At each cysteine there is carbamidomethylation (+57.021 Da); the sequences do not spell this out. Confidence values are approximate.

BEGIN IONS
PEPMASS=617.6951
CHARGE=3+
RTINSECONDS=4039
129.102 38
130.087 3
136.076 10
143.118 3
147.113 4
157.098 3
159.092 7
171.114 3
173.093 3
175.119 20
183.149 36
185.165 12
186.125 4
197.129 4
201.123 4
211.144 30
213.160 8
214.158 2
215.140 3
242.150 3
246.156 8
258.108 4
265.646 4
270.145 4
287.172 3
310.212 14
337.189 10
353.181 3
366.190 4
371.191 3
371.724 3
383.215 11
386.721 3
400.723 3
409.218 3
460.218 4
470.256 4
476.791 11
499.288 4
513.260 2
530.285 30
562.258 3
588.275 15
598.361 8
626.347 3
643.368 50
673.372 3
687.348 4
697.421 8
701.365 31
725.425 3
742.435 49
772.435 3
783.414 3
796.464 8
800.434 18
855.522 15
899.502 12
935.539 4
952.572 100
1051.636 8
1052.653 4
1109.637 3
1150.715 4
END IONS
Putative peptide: AMKEQIVVPLVIFHAR (99%)
Formula: C86H143N23O20S
Calculated monoisotopic mass: 1850.0600 Da
Intensity explained: 78%
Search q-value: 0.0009
Precursor neutral mass: 1850.063 Da
Peptide ends: one end was not made by the enzyme
Peak identities: 175.119 y1 | 183.149 internal PL-CO | 185.165 internal IV-CO | 197.129 internal VP | 211.144 internal PL | 213.160 internal IV | 242.150 internal QI | 246.156 y2 | 258.108 internal EQ | 265.646 y4²⁺ | 310.212 internal VPL | 353.181 internal EQI-H2O | 366.190 y3-NH3 | 371.191 internal EQI | 371.724 y6²⁺ | 383.215 y3 | 400.723 b7²⁺ | 460.218 b4 | 476.791 y8²⁺ | 499.288 internal KEQI | 513.260 y4-NH3 | 530.285 y4 | 588.275 b5 | 626.347 y5-NH3 | 643.368 y5 | 673.372 a6 | 701.365 b6 | 742.435 y6 | 772.435 a7 | 783.414 b7-NH3 | 800.434 b7 | 855.522 y7 | 899.502 b8 | 935.539 y8-NH3 | 952.572 y8 | 1051.636 y9 | 1109.637 b10 | 1150.715 y10

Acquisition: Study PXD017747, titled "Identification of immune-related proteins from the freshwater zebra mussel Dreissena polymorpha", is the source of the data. The sample comes from Dreissena polymorpha. Enzymatic digestion was performed using trypsin. Acquisition was done on Q Exactive HF.